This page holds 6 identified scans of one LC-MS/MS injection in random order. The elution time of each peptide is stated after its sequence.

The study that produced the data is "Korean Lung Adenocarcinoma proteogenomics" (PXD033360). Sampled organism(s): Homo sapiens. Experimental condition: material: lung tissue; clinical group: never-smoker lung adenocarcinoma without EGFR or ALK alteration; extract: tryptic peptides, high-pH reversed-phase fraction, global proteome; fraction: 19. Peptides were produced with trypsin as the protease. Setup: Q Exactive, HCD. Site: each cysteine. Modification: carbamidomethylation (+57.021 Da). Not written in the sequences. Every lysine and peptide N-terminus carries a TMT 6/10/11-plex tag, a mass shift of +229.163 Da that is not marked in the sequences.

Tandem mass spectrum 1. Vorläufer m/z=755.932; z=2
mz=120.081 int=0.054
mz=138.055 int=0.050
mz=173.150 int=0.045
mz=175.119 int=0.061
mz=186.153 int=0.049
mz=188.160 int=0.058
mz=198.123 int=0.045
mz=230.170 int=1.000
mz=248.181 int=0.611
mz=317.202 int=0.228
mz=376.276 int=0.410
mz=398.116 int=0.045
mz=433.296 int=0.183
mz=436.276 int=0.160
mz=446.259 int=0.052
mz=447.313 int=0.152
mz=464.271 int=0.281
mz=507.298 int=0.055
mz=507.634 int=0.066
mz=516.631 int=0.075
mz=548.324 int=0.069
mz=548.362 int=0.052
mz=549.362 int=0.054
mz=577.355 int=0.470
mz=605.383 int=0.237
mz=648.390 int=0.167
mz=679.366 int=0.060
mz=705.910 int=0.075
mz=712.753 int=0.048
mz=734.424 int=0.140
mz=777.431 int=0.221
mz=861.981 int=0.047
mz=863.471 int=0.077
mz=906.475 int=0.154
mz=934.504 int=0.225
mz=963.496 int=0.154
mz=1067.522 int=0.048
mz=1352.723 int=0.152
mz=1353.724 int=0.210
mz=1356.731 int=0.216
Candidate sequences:
1) SFLAEEGTAK, confident, 99%
Peak annotations:
  230.17 whole tag
  577.36 b3
  376.28 y1
  464.27 b2
  605.38 y4
  317.20 b1
  934.50 y7
  777.43 b5
  648.39 b4
  436.28 a2
  906.48 b6
  963.50 b7
  447.31 y2
  734.42 y5
  863.47 y6
  120.08 immonium F
  549.36 a3
  548.36 y3
  446.26 b2-H2O
Eluted at 131.3 min

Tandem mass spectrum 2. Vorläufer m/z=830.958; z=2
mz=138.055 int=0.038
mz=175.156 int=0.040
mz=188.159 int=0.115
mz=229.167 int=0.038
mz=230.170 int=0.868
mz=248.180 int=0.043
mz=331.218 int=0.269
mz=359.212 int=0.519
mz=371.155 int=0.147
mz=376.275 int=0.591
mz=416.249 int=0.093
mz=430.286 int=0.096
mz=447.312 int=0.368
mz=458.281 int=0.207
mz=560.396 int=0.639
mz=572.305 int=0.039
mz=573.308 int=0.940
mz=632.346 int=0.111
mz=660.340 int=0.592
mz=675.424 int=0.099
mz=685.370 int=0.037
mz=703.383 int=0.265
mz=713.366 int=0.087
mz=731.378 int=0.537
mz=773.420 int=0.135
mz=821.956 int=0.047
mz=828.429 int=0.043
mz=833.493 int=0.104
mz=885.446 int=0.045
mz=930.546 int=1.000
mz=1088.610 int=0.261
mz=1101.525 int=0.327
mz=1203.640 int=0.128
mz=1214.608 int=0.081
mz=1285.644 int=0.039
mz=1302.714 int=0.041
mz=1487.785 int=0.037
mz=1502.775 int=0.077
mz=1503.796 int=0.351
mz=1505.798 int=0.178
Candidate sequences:
1) EVDSAPGTDLAK, confident, 99%
Peak annotations:
  930.55 y7
  573.31 b3
  230.17 whole tag
  560.40 y3
  660.34 b4
  376.28 y1
  731.38 b5
  359.21 b1
  447.31 y2
  1101.53 b9
  331.22 a1
  703.38 a5
  1088.61 y9
  458.28 b2
  371.16 internal-DSAP
  1203.64 y10
  632.35 a4
  833.49 y6
  675.42 y4
  430.29 a2
  713.37 b5-H2O
  1214.61 b10
  821.96 precursor-H2O^2
  885.45 b7
  828.43 b6
  1302.71 y11
  1285.64 b11
Eluted at 120.3 min

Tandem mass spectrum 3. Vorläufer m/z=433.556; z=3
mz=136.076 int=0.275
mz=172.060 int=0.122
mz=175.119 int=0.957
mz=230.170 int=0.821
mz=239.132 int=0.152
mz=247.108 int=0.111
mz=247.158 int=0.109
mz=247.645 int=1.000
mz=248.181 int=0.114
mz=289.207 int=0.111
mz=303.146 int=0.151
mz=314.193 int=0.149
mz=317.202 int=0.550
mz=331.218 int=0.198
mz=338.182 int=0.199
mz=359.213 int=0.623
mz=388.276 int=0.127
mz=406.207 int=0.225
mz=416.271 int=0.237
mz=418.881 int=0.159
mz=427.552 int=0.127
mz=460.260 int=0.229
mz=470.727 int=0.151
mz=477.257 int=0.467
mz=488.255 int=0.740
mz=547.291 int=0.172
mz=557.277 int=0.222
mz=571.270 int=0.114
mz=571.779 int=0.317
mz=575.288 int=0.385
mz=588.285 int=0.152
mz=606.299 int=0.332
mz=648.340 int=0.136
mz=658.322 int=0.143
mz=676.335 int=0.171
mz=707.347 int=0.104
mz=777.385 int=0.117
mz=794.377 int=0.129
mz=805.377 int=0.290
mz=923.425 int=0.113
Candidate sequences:
1) Q(deam)ESTEYRR, confident, 99%
Peak annotations:
  247.65 y3^2
  175.12 y1
  230.17 whole tag
  488.26 b2
  359.21 b1
  477.26 y3-NH3
  575.29 b3
  606.30 y4-NH3
  805.38 b5
  136.08 immonium Y
  460.26 a2
  406.21 y6^2
  557.28 b3-H2O
  331.22 y2
  547.29 a3
  676.34 b4
  239.13 y3-NH3^2
  470.73 y7^2
  314.19 y2-NH3
  658.32 b4-H2O
  648.34 a4
  794.38 y6-NH3
  427.55 precursor-H2O^3
  777.39 a5
  923.43 y7-NH3
  707.35 y5-NH3
Eluted at 63.1 min

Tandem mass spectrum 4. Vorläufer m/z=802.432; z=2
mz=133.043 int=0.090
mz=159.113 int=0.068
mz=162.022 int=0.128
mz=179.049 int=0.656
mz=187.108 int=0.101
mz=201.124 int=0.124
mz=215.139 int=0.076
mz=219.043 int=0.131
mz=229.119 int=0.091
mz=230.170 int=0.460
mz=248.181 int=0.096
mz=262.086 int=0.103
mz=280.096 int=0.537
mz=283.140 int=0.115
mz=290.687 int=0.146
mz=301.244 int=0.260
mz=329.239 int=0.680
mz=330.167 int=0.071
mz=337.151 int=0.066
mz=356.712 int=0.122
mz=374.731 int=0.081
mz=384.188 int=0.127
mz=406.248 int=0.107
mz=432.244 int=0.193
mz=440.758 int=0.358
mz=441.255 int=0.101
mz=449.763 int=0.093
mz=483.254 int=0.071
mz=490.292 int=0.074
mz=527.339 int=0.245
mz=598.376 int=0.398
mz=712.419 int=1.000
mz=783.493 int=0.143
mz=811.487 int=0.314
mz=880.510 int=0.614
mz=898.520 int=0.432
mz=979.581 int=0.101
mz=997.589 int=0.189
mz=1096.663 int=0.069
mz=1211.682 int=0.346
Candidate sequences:
1) VPTANVSVVDLTC, confident, 99%
Peak annotations:
  712.42 b5
  329.24 b1
  179.05 y1
  880.51 b7-H2O
  280.10 y2
  230.17 whole tag
  898.52 b7
  598.38 b4
  1211.68 b10
  811.49 b6
  301.24 a1
  527.34 b3
  997.59 b8
  783.49 a6
  384.19 internal-PTAN
  201.12 internal-DL-CO
  262.09 y2-H2O
  187.11 internal-VS
  979.58 b8-H2O
  229.12 internal-DL
  133.04 immonium C(cam)
  215.14 internal-LT
  330.17 internal-DLT
  483.25 internal-PTANV
  1096.66 b9
  159.11 internal-VS-CO
Eluted at 165.2 min

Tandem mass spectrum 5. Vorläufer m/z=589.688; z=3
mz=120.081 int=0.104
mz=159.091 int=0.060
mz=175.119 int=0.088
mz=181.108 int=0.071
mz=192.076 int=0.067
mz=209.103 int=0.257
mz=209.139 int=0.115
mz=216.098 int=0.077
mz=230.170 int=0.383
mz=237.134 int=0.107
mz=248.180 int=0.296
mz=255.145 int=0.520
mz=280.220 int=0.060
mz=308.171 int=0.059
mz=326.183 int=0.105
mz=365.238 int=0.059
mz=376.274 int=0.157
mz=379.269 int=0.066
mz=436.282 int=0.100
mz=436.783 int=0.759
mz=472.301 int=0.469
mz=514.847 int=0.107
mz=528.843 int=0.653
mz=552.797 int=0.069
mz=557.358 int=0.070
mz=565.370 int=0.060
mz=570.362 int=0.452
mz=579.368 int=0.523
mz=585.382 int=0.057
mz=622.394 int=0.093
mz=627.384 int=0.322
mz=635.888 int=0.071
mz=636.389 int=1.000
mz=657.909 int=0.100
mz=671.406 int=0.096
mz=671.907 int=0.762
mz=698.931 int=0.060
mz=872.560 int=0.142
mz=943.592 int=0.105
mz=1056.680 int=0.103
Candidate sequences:
1) KVADALTNAVAHV, confident, 99%
Peak annotations:
  636.39 b8^2
  671.91 b9^2
  436.78 b4^2
  528.84 b6^2
  579.37 b7^2
  255.15 y2
  472.30 b5^2
  570.36 b7-H2O^2
  230.17 whole tag
  627.38 b8-H2O^2
  209.10 internal-AH
  872.56 b4
  237.13 y2-H2O
  943.59 b5
  326.18 y3
  1056.68 b6
  216.10 internal-TN
  181.11 internal-AH-CO
  379.27 b3^2
  308.17 y3-H2O
Eluted at 150.8 min

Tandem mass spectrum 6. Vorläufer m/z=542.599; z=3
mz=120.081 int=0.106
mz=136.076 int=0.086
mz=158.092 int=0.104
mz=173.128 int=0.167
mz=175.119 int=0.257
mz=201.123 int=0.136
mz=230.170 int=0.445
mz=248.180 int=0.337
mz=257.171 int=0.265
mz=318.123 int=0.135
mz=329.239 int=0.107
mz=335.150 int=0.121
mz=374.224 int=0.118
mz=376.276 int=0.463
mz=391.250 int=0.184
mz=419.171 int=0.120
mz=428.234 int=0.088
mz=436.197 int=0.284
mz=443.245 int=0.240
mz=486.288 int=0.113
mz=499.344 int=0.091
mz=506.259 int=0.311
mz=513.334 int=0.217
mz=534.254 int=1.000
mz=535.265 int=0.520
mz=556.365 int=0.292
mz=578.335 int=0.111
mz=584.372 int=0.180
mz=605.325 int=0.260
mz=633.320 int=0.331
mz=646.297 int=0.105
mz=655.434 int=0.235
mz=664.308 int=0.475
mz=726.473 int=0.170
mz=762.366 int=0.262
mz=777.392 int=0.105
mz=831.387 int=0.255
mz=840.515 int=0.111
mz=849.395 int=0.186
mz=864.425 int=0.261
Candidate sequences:
1) SGCVESLEVTCR, confident, 99%
Peak annotations:
  534.25 b3
  535.27 y4
  664.31 y5
  230.17 whole tag
  633.32 b4
  506.26 a3
  436.20 y3
  762.37 b5
  864.43 y7
  605.33 a4
  175.12 y1
  831.39 b6-H2O
  849.40 b6
  173.13 internal-SL-CO
  201.12 internal-SL
  318.12 y2-NH3
  335.15 y2
  419.17 y3-NH3
  374.22 b2
  646.30 y5-H2O
  777.39 y6
  158.09 y1-NH3
Eluted at 116.5 min